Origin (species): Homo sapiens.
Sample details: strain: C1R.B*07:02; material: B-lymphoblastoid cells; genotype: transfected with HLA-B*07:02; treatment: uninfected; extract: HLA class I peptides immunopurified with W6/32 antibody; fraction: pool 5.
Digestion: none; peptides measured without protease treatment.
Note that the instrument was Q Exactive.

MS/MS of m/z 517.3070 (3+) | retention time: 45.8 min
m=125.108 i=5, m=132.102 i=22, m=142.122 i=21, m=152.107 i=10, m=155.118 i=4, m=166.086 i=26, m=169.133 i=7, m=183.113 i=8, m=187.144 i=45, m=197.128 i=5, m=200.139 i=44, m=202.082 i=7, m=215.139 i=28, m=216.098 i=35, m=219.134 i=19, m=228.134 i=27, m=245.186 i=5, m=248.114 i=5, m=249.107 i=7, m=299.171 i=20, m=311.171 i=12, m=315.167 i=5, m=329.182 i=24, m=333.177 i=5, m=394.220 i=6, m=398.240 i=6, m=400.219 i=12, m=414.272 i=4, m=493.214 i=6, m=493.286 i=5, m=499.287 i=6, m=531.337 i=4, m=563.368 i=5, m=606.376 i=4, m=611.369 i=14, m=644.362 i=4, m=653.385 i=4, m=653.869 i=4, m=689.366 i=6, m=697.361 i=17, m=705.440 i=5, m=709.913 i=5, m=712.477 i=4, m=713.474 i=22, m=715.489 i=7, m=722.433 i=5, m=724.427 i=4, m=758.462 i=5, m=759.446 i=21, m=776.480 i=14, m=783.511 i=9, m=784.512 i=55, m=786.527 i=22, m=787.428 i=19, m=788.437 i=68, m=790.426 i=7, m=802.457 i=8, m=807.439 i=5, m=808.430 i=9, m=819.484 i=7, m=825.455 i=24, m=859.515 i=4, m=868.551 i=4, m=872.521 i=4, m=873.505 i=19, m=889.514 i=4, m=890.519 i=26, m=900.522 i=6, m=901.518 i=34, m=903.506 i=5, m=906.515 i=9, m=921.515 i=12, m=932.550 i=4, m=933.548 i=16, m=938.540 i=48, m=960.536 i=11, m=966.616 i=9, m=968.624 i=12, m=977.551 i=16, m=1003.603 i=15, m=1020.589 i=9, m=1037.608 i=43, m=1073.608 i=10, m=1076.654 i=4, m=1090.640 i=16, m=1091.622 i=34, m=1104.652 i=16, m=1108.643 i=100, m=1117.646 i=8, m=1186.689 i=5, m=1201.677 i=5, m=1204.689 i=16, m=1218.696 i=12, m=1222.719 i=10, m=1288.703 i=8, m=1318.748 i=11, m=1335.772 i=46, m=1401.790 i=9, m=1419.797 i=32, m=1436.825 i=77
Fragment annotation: 132.102 [y1 +L], 219.134 [y2 +S], 333.177 [y3 +N], 697.361 [y6 +HNL], 825.455 [y7 +K], 938.540 [y8 +L], 1037.608 [y9 +V], 1108.643 [y10 +A], 611.369 [y11^2+ +I], 1335.772 [y12 +N], 1436.825 [y13 +T], 215.139 [b2 +LT], 329.182 [b3 +N], 1104.652 [b10], 709.913 [b13^2+ +LNS], 315.167 [y3-18], 807.439 [y7-18], 808.430 [y7-17], 921.515 [y8-17], 1020.589 [y9-17], 1090.640 [y10-18], 1091.622 [y10-17], 1318.748 [y12-17], 1419.797 [y13-17], 197.128 [b2-18], 311.171 [b3-18], 1401.790 [b13-17], 187.144 [a2], 1076.654 [a10], 200.139 [internal NI-28], 202.082 [internal NS], 216.098 [internal TN], 228.134 [internal NI], 299.171 [internal NIA], 398.240 [internal NIAV], 400.219 [internal TNIA], 493.286 [internal LKHN]
Rank 1: LTNIAVLKHNLNSL
P(correct): 0.99
Close rivals: none
Modified residues: none | Formula: C69H120N20O20 | Error: +0.3 ppm | Intensity explained: 55% | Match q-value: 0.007